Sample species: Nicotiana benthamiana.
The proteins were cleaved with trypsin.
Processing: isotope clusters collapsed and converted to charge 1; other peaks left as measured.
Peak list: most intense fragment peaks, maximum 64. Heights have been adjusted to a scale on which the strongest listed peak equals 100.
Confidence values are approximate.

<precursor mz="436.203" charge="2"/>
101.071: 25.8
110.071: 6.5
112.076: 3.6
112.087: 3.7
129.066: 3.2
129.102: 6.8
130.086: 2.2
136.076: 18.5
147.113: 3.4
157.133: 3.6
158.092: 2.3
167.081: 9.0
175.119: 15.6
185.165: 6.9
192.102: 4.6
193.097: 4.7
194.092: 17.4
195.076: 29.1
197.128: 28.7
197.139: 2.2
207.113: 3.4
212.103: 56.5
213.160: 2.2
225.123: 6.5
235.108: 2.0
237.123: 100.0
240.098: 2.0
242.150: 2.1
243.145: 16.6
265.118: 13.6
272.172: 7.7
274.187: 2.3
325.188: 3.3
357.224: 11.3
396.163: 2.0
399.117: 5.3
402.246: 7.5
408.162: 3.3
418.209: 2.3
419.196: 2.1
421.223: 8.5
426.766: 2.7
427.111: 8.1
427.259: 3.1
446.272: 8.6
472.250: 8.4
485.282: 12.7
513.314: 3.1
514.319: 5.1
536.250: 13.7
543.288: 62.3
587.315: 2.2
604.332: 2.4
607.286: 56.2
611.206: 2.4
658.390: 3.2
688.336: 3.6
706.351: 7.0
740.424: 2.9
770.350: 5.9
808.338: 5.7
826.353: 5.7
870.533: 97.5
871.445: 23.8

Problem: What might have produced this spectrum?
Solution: TYADVM(+15.99)R (confidence 0.99)

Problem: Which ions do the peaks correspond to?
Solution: 175.12 [y1 +R], 421.22 [y3 +VM(+15.99)], 536.25 [y4 +D], 607.29 [y5 +A], 770.35 [y6 +Y], 265.12 [b2 +TY], 158.09 [y1-NH3], 357.22 [y3-CH4SO], 472.25 [y4-CH4SO], 543.29 [y5-CH4SO], 706.35 [y6-CH4SO], 237.12 [a2], 112.09 [Imm-R-NH3], 136.08 [Imm-Y]